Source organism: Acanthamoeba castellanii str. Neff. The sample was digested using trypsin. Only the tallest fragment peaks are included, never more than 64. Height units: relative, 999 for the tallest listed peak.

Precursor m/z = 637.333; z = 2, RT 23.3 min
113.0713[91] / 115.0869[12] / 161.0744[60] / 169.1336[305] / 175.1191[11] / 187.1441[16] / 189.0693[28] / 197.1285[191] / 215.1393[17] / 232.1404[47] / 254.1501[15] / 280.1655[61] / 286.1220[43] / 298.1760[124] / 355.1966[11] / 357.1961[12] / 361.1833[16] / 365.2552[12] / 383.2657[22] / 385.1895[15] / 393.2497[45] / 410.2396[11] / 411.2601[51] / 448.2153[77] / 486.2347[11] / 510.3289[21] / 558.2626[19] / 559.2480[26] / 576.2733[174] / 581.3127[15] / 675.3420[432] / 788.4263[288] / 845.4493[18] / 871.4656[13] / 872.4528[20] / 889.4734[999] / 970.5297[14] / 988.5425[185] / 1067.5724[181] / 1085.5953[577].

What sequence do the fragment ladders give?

Precursor m/z 637.333, charge 2+, neutral mass 1272.651 Da.

y-ion ladder, read starting at the C-terminus, from H2O plus a proton (19.018):
y1 175.1191: +156.1013 = R
y2 232.1404: +57.0213 = G
y3 361.1833: +129.0429 = E
y4 448.2153: +87.0320 = S
y5 576.2733: +128.0580 = Q
y6 675.3420: +99.0687 = V
y7 788.4263: +113.0843 = L/I
y8 889.4734: +101.0471 = T
y9 988.5425: +99.0691 = V
y10 1085.5953: +97.0528 = P
From the final y ion to the whole peptide (MH+): 188.06 = possibly G + M, or S + T

b ions in order from the N-terminus, measured from a proton (1.007):
b2 189.0693: +188.0620 = possibly G + M, or S + T
b3 286.1220: +97.0527 = P
b4 385.1895: +99.0675 = V
b5 486.2347: +101.0452 = T

These steps get as far as <gap 188.0620>PVTLVQSEGR, leaving the gaps open. L = Leu or Ile.

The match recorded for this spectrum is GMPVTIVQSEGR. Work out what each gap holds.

GM accounts for the 188.0620 gap (calc. 188.062).
The peptide's calculated mass is 1272.650 Da.

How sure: 0.99
What each peak is:
175.1191 → y1
232.1404 → y2
361.1833 → y3
448.2153 → y4
576.2733 → y5
675.3420 → y6
788.4263 → y7
889.4734 → y8
988.5425 → y9
1085.5953 → y10
189.0693 → b2
286.1220 → b3
385.1895 → b4
486.2347 → b5
558.2626 → y5-18
559.2480 → y5-17
871.4656 → y8-18
872.4528 → y8-17
970.5297 → y9-18
581.3127 → b6-18
161.0744 → a2
357.1961 → a4
169.1336 → int PV-28
187.1441 → int TI-28
197.1285 → int PV
215.1393 → int TI
280.1655 → int PVT-18
298.1760 → int PVT
411.2601 → int PVTI
510.3289 → int PVTIV